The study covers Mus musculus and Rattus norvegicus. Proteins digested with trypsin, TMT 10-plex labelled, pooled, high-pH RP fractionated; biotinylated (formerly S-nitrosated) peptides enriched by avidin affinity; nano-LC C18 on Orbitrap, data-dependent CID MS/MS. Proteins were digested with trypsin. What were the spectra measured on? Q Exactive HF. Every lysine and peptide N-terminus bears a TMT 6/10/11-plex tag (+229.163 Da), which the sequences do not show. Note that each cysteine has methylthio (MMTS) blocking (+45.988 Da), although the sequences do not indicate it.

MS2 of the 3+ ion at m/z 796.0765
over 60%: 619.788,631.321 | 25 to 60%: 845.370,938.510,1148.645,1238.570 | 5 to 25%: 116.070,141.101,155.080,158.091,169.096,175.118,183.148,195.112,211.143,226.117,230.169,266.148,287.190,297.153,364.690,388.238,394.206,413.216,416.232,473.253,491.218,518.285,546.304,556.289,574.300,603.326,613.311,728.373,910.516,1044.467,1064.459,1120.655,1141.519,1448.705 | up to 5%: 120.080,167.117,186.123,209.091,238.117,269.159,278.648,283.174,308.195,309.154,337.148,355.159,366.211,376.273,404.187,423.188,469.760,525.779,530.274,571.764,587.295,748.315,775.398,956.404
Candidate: GEGTGPPLPLPPAQPGAESGGDR
Conf.: 99%
Alternative assignments: none
Modifications: only the fixed ones; Elemental formula: C100[13C]4H165N28[15N]O35; Theoretical neutral mass: 2385.2127 Da; Intensity explained: 85%; Cleavages seen: 15 of 22; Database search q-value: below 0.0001; Protein: ATPase family AAA domain-containing protein 3A (Atad3a, Q3KRE0); Residues: 12-34; Taxon: Rattus norvegicus; Observed mass: 2385.208 Da
Annotation:
* 175.12 = y1
* 404.19 = y4
* 491.22 = y5
* 748.32 = y8
* 845.37 = y9
* 423.19 = y9++
* 1044.47 = y11
* 1141.52 = y12
* 1238.57 = y13
* 619.79 = y13++
* 1448.71 = y15
* 287.19 = b1
* 416.23 = b2
* 473.25 = b3
* 574.30 = b4
* 631.32 = b5
* 728.37 = b6
* 938.51 = b8
* 1148.65 = b10
* 158.09 = y1-NH3
* 337.15 = y7-H2O++
* 956.40 = y10-NH3
* 556.29 = b4-H2O
* 613.31 = b5-H2O
* 388.24 = a2
* 546.30 = a4
* 603.33 = a5
* 910.52 = a8
* 1120.66 = a10
* 141.10 = internal PA-CO
* 155.08 = internal GP
* 167.12 = internal PP-CO
* 169.10 = internal PA
* 183.15 = internal PL-CO
* 195.11 = internal PP
* 211.14 = internal PL
* 226.12 = internal QP
* 266.15 = internal PPA
* 297.15 = internal PAQ
* 308.20 = internal PPL
* 355.16 = internal PGAE
* 394.21 = internal PPAQ
* 230.17 = whole tag